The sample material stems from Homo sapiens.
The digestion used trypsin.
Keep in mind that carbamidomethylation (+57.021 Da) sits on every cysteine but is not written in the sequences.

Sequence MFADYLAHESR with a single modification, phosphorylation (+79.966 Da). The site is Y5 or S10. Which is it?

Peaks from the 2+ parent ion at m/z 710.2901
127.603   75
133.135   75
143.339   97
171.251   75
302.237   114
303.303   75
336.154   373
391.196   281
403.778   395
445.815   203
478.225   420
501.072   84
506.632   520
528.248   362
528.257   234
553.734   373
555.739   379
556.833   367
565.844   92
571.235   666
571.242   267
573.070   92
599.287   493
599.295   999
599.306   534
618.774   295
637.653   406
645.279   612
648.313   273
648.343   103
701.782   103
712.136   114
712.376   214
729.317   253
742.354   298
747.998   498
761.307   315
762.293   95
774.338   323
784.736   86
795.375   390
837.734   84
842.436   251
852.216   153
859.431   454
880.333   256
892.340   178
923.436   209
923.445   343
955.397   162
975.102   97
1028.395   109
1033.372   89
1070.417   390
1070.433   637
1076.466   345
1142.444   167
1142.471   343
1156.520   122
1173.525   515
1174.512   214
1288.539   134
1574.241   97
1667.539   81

y3 at 391.196, y4 at 528.257 and y5 at 599.287 will fit Y5 but will not fit S10. Site = Y5; peptide = MFADY[Phospho]LAHESR.

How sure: 99%
Annotation: 391.196 [y3] | 528.257 [y4] | 599.287 [y5] | 712.376 [y6] | 955.397 [y7] | 1070.433 [y8] | 571.235 [y9^2] | 1288.539 [y10] | 892.340 [b7] | 701.782 [precursor-17^2]